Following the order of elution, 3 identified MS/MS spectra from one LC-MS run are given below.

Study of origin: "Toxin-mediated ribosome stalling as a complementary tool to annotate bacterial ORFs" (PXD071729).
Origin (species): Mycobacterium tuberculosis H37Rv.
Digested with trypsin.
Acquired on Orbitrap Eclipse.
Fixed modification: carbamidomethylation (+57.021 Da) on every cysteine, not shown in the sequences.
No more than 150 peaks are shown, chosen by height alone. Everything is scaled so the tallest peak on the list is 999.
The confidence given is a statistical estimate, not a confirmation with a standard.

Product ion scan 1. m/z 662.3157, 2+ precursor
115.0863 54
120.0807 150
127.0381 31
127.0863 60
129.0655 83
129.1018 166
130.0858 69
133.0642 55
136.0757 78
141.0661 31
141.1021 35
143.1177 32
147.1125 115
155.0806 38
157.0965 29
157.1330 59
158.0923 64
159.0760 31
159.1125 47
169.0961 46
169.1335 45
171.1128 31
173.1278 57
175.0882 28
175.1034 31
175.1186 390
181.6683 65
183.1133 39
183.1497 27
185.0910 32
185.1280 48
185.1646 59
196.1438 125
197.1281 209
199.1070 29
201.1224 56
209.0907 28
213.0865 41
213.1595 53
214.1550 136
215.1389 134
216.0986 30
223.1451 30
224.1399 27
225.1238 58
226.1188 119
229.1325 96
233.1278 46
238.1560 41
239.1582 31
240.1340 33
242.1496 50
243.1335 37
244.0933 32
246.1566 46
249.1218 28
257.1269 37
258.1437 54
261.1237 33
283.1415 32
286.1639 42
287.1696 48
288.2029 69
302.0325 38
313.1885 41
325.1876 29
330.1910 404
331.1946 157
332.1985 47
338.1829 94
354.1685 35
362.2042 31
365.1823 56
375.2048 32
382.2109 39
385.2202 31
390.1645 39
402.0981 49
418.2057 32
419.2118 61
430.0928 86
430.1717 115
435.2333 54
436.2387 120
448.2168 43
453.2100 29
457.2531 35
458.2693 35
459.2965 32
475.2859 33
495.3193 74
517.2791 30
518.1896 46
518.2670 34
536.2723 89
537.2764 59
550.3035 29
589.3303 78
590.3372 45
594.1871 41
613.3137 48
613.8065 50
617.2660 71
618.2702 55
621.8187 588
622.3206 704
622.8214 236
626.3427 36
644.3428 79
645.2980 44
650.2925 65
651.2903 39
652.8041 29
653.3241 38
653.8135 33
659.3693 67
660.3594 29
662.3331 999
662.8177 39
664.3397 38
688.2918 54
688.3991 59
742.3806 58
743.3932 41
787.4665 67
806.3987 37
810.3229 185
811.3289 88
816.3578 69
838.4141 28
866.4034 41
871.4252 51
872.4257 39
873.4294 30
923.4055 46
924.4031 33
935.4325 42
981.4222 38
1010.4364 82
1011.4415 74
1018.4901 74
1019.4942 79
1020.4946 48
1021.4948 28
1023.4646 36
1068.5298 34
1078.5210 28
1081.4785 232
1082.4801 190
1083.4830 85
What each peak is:
y1 +R: 175.1186
y4 +SGE: 448.2168
y6 +AM: 650.2925
y7 +C: 810.3229
y8 +L: 923.4055
y9 +S: 1010.4364
y10 +A: 1081.4785
b2 +QI: 242.1496
b3 +A: 313.1885
y1-NH3: 158.0923
b2-H2O: 224.1399
b2-NH3: 225.1238
b4-H2O: 382.2109
a2: 214.1550
prec-H2O++: 652.8041
y6 13C: 651.2903
y7 13C: 811.3289
y8 13C: 924.4031
y9 13C: 1011.4415
y10 13C: 1082.4801
y10 13C2: 1083.4830
Sequence: QIASLCAMSGER at M+1, 99%
Molecular formula: C52H91N17O19S2; Theoretical neutral mass: 1321.6119 Da; Matched intensity: 17%; Bonds covered: 7 of 11; Residues whose order the peaks leave open: Q1-I2, A7-M8, S9-E11

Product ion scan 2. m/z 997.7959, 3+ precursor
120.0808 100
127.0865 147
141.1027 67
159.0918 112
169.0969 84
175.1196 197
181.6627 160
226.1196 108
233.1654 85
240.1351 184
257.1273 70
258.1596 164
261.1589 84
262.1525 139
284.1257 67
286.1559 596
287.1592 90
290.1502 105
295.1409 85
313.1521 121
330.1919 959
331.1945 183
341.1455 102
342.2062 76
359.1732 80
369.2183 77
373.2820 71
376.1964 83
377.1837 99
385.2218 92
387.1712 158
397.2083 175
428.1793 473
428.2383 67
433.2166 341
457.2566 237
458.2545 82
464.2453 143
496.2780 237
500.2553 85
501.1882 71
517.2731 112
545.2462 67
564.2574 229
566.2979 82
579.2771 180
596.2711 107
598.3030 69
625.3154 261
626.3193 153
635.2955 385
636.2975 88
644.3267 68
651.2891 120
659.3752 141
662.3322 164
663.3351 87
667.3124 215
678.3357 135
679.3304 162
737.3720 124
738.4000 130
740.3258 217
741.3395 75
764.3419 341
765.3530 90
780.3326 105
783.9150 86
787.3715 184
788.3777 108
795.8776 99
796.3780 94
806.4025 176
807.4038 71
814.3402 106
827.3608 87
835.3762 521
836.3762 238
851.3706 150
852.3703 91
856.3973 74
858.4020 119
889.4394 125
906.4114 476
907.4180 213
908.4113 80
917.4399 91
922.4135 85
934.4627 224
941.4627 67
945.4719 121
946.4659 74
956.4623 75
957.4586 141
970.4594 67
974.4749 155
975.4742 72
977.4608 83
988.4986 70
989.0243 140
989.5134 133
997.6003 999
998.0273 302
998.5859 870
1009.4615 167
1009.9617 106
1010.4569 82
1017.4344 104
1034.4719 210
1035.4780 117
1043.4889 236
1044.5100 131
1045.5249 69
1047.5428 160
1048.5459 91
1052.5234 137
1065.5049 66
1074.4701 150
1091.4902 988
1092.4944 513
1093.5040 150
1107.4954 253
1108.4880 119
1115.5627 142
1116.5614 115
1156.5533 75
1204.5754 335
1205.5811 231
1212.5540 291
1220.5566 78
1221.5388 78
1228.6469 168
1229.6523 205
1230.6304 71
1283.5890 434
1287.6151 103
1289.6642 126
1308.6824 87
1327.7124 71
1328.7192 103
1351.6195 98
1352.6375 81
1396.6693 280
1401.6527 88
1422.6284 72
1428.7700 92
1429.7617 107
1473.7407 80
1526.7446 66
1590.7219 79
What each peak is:
y1 +R: 175.1196
y2 +S: 262.1525
y3 +N: 376.1964
y4 +G: 433.2166
y5 +M: 564.2574
y6 +A: 635.2955
y7 +E: 764.3419
y8 +A: 835.3762
y9 +A: 906.4114
y10 +Q: 1034.4719
y11 +G: 1091.4902
y12 +I: 1204.5754
y13 +M[Oxidation]: 1351.6195
y16++ +PAA: 795.8776
y21++: 1009.4615
b2 +VW: 286.1559
b3 +V: 385.2218
b5 +W[Trp->Kynurenin]S: 662.3322
b8 +PTN: 974.4749
b13: 1401.6527
y3-NH3: 359.1732
y10-NH3: 1017.4344
y11-NH3: 1074.4701
y13-CH4SO: 1287.6151
y13-H2O++: 667.3124
y16-CH4SO: 1526.7446
y21-CH4SO++: 977.4608
b5-H2O: 644.3267
b8-H2O: 956.4623
b8-NH3: 957.4586
a2: 258.1596
int(PGA): 226.1196
int(PAA): 240.1351
int(GQA): 257.1273
int(DPA): 284.1257
int(PTN-H2O): 295.1409
int(PTN): 313.1521
int(VW[Trp->Kynurenin]S): 377.1837
int(PAAM[Oxidation]): 387.1712
int(PGASD): 428.1793
int(PAAM[Oxidation]I): 500.2553
W immonium: 159.0918
b2 13C: 287.1592
y6 13C: 636.2975
b5 13C: 663.3351
y16++ 13C: 796.3780
y8 13C: 836.3762
y9 13C: 907.4180
b8 13C: 975.4742
y21++ 13C: 1009.9617
y21++ 13C2: 1010.4569
y10 13C: 1035.4780
y11 13C: 1092.4944
y11 13C2: 1093.5040
y12 13C: 1205.5811
Sequence: VWVW[Trp->Kynurenin]SPTNPGASDPAAM[Oxidation]IGQAAEAMGNSR, 85%
Molecular formula: C127H195N37O43S2; Theoretical neutral mass: 2990.3651 Da; Matched intensity: 42%; Bonds covered: 18 of 28; Residues whose order the peaks leave open: V1-W2, W4-S5, P6-N8, P9-D13, P14-A16

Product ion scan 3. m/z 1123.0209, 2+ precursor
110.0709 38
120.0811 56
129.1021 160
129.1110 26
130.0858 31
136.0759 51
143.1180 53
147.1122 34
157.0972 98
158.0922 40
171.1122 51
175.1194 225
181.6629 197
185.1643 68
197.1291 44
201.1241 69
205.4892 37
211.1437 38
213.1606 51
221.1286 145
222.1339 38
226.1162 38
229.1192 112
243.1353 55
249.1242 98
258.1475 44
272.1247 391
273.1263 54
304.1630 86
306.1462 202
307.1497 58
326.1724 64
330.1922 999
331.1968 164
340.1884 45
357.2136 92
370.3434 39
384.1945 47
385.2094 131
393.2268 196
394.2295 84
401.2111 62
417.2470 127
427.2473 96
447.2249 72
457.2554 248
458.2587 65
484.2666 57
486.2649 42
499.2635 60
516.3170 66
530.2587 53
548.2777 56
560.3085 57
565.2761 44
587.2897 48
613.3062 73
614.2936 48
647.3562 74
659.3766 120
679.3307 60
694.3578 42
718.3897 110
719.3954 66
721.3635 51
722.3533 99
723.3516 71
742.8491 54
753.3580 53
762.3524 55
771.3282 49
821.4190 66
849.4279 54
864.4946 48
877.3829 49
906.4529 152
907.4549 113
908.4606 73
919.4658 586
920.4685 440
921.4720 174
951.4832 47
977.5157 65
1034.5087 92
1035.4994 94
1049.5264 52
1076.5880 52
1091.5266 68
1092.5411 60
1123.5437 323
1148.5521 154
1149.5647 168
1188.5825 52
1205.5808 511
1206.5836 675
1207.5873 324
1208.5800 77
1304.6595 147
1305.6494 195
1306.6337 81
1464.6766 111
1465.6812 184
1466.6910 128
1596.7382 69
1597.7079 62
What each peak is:
y1 +R: 175.1194
y2 +E: 304.1630
y3 +I: 417.2470
y4 +V: 516.3170
y5 +M: 647.3562
y6 +A: 718.3897
y7 +M: 849.4279
y8 +G: 906.4529
y9 +Q: 1034.5087
y10 +G: 1091.5266
y11 +G: 1148.5521
y12 +G: 1205.5808
y13 +V: 1304.6595
y14 +C: 1464.6766
b2 +TF: 249.1242
b3 +G: 306.1462
b5 +LE: 548.2777
b16: 1597.7079
y1-NH3: 158.0922
b4-H2O: 401.2111
b5-H2O: 530.2587
b7-H2O: 762.3524
a2: 221.1286
int(FGLE): 447.2249
F immonium: 120.0811
a2 13C: 222.1339
b3 13C: 307.1497
y6 13C: 719.3954
y8 13C: 907.4549
y8 13C2: 908.4606
y11 13C: 1149.5647
y12 13C: 1206.5836
y12 13C2: 1207.5873
y14 13C: 1465.6812
y14 13C2: 1466.6910
Sequence: TFGLETMCVGGGQGMAMVIER at M+1, 99%
Molecular formula: C93H154N26O30S4; Theoretical neutral mass: 2243.0207 Da; Matched intensity: 38%; Bonds covered: 17 of 20; Residues whose order the peaks leave open: T1-F2, L4-E5, T6-M7